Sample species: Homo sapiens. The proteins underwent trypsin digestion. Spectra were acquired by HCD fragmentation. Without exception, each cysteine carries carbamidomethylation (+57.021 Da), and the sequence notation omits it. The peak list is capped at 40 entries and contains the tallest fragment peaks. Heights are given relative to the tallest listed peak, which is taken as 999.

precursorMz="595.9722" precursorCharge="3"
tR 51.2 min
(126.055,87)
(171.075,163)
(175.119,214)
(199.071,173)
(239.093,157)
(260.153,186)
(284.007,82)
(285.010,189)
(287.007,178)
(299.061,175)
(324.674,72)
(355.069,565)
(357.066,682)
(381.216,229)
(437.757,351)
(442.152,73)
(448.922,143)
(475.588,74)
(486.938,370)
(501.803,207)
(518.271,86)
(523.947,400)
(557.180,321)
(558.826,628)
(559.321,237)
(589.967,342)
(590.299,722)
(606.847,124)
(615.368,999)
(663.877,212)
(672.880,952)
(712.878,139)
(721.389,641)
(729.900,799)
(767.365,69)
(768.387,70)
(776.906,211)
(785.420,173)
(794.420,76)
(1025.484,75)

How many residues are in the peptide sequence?
15 residues long.

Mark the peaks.
a2 at 171.075, y1 at 175.119, b2 at 199.071, y4^2+ at 260.153, y5^2+ at 324.674, y6^2+ at 381.216, y7^2+ at 437.757, b4 at 442.152, y12^3+ at 486.938, y8^2+ at 501.803, b5 at 557.180, y9^2+ at 558.826, precursor-H2O^3+ at 589.967, precursor-NH3^3+ at 590.299, y10^2+ at 615.368, y11-H2O^2+ at 663.877, y11^2+ at 672.880, y12-NH3^2+ at 721.389, y12^2+ at 729.900, y13-H2O^2+ at 785.420, y13^2+ at 794.420, b9 at 1025.484

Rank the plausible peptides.
[Gln->pyro-Glu]-QSENDLNKLLESTRR (0.99)